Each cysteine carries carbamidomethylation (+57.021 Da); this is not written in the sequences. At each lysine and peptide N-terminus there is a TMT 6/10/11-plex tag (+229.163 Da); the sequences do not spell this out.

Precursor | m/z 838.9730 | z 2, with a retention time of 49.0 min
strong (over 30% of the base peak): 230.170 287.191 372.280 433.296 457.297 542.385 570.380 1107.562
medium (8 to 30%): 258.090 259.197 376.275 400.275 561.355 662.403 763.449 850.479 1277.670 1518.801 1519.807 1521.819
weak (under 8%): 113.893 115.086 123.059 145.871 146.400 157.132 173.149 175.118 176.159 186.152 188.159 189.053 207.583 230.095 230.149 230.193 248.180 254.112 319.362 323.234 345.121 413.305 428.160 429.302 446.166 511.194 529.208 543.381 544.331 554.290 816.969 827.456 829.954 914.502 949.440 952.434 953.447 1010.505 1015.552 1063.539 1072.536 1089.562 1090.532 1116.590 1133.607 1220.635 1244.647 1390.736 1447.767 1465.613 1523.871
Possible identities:
  GIGLPCSTTQGK | 99%
Modifications: only the fixed ones; Formula: C66[13C]8H127N17[15N]2O22S; Precursor error: -1.1 ppm; Matched intensity: 79%; Organism: Mus musculus; Observed mass: 1675.931 Da
Peaks accounted for: b3 at 457.297, tag ion at 230.170, y8 at 1107.562, b4 at 570.380, a4 at 542.385, a2 at 372.280, b1 at 287.191, y2 at 433.296, b2 at 400.275, y4 at 662.403, y1 at 376.275, y3 at 561.355, PC internal at 258.090, y6 at 850.479, y5 at 763.449, y10 at 1277.670, a1 at 259.197, y7 at 1010.505, PCS internal at 345.121, b6 at 827.456, a3 at 429.302, y8-NH3 at 1090.532, PC-CO internal at 230.095, b10 at 1244.647, y8^2+ at 554.290, b9 at 1116.590, y8-H2O at 1089.562, y3-NH3 at 544.331, b7 at 914.502

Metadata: Species listed for the study: Homo sapiens and Mus musculus. The sample: method: TMT isobaric labelling, high pH reversed-phase fractionation, nanoLC-MS/MS DDA; fraction: fraction 3. Peptides were produced with trypsin as the protease. Fragmented by HCD.